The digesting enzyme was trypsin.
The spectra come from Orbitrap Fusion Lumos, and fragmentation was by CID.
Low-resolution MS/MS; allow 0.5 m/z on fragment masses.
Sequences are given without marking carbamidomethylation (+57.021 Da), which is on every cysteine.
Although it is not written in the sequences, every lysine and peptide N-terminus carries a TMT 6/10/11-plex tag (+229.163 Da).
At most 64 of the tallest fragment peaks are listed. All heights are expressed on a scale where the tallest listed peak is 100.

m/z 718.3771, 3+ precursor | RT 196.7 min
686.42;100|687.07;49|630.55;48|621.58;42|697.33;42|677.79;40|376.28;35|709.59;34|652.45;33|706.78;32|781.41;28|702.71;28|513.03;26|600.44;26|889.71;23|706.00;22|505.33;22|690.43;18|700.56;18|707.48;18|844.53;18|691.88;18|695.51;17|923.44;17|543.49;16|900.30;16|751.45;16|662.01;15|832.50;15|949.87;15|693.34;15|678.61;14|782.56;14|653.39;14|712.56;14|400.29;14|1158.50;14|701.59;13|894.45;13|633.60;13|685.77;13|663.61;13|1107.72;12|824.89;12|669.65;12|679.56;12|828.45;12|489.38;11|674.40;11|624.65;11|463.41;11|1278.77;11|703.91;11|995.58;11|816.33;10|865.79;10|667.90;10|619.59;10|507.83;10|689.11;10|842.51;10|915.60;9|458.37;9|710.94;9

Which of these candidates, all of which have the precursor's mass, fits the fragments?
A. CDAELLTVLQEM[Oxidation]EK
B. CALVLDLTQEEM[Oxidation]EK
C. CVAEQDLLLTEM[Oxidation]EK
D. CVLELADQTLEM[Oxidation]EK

(D)
Number of matched b and y ions: 6 for A, 4 for B, 9 for C and 12 for D.

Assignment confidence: 99%
Fragment matches: 376.28 (y1), 505.33 (y2), 621.58 (b9-H2O^2), 630.55 (b9^2), 652.45 (y3), 653.39 (y3 13C), 677.79 (b10-H2O^2), 687.07 (b10^2), 751.45 (b11^2), 781.41 (y4), 782.56 (y4 13C), 824.89 (b12^2), 844.53 (b5), 889.71 (b13^2), 894.45 (y5), 915.60 (b6), 995.58 (y6)